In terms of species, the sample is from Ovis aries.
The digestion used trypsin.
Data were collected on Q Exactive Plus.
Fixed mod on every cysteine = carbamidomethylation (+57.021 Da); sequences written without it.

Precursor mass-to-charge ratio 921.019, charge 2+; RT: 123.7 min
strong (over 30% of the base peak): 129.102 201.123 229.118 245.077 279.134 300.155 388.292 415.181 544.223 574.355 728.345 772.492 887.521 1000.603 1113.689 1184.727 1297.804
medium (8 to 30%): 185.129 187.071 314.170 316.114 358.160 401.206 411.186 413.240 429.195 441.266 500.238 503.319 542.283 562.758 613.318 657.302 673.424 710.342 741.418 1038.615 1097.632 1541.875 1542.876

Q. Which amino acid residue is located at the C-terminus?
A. K, lysine.

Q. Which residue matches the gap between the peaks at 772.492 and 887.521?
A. The interval measures 115.029 and matches aspartate (D), residue mass 115.027.

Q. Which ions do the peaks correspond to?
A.
  129.102 y1-18
  185.129 int(LA)
  187.071 int(AD)
  201.123 a2
  229.118 b2
  245.077 int(DE)
  300.155 b3
  314.170 int(ELA)
  316.114 int(ADE)
  358.160 int(DEL)
  388.292 y3
  413.240 int(ALID)
  415.181 b4
  429.195 int(LADE)
  503.319 y4
  544.223 b5
  574.355 y5
  657.302 b6
  673.424 y6
  710.342 b7-18
  728.345 b7
  772.492 y7
  887.521 y8
  1000.603 y9
  1113.689 y10
  1184.727 y11
  1297.804 y12
  1541.875 y14
  1542.876 y14 iso1

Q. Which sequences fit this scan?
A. DLADELALIDVVADKLK
Estimated probability: 99%

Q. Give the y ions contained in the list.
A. y3, y4, y5, y6, y7, y8, y9, y10, y11, y12 and y14.

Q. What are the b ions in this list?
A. b2, b3, b4, b5, b6 and b7.

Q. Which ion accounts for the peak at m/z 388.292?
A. m/z 388.292 represents y3, namely the last 3 residues (KLK), charge 1+.

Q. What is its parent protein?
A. L-lactate dehydrogenase (JEQ12_010969, A0A836CSW4), residues 324 to 340; the same sequence is also encoded elsewhere (other genes: 1).